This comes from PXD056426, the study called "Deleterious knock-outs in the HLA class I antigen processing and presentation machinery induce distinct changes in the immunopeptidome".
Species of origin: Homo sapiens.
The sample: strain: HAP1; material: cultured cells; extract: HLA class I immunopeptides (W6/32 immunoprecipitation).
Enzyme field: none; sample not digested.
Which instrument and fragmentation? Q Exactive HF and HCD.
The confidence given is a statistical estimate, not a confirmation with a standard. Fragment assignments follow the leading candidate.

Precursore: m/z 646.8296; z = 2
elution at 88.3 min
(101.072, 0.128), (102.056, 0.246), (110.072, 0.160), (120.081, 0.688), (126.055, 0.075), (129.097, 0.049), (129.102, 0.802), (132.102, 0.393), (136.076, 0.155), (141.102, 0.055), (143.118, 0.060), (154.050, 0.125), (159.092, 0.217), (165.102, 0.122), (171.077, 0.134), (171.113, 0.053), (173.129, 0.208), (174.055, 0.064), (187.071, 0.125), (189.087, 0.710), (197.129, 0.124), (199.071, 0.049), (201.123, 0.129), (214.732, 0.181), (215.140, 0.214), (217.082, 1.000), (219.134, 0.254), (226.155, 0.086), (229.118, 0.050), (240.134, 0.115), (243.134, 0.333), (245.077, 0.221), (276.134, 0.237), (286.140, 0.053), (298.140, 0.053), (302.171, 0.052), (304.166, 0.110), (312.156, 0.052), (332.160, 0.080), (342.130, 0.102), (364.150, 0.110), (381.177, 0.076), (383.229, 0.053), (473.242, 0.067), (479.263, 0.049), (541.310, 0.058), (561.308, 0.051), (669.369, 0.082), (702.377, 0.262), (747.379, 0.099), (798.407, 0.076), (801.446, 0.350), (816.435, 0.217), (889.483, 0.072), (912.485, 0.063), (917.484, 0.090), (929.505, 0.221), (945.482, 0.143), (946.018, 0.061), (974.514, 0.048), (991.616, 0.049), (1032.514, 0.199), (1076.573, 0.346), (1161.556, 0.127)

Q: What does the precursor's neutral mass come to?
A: 1291.645 Da [(m/z − 1.00728) × 2].

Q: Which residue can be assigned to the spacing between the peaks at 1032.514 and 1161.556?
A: That is a gap of 129.042, so it matches glutamate (E) (residue mass 129.043).

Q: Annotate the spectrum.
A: 132.102: y1, 702.377: y6, 801.446: y7, 929.505: y8, 1076.573: y9, 217.082: b2, 364.150: b3, 747.379: b6, 917.484: b8, 1032.514: b9, 1161.556: b10, 243.134: y2-H2O, 912.485: y8-NH3, 199.071: b2-H2O, 189.087: a2, 143.118: internal GL-CO, 171.113: internal GL, 201.123: internal LD-CO, 229.118: internal LD, 245.077: internal DE, 276.134: internal FQ, 286.140: internal GLD, 101.072: imm. Q, 102.056: imm. E, 120.081: imm. F

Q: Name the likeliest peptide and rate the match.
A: SEFQVRGLDEL
Posterior probability: 0.99

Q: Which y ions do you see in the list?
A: y1, y6, y7, y8 and y9.

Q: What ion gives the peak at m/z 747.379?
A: The peak at m/z 747.379 is b6: the first 6 residues (SEFQVR), charge 1+.

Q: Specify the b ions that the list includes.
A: b2, b3, b6, b8, b9 and b10.